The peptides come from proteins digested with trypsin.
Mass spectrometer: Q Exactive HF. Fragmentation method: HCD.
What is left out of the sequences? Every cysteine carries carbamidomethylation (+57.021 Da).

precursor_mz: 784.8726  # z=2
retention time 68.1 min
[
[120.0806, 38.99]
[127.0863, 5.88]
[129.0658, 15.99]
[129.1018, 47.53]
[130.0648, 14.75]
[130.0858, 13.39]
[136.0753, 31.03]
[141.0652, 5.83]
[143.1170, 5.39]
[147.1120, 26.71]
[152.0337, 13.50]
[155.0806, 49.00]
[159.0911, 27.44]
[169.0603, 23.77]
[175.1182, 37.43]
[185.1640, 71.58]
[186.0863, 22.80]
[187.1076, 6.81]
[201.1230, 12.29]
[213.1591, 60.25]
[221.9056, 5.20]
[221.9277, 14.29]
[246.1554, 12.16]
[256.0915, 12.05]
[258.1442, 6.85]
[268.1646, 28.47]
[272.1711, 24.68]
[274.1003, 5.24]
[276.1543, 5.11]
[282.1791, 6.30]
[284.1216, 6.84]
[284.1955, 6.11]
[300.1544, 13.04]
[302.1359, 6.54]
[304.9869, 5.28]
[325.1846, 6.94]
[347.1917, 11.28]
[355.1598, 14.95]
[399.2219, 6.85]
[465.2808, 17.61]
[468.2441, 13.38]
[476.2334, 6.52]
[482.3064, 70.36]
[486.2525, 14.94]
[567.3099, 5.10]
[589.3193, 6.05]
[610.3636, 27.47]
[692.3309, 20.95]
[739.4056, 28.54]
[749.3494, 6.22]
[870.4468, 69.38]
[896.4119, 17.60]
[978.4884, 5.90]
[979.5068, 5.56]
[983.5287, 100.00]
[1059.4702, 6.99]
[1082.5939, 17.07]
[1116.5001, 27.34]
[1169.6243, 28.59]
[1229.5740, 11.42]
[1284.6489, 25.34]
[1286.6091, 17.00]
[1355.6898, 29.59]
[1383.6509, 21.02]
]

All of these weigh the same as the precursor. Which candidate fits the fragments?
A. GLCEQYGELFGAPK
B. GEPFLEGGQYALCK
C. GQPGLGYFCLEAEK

(C)

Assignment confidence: 0.99
Peak labels:
120.0806,imm. F
129.1018,y1-H2O
130.0858,y1-NH3
136.0753,imm. Y
147.1120,y1
169.0603,b2-NH3
186.0863,b2
258.1442,y2-H2O
268.1646,int PGL
276.1543,y2
325.1846,int PGLG
347.1917,y3
476.2334,y4
589.3193,y5
692.3309,y12 2+
749.3494,y6
896.4119,y7
1059.4702,y8
1116.5001,y9
1229.5740,y10
1286.6091,y11
1383.6509,y12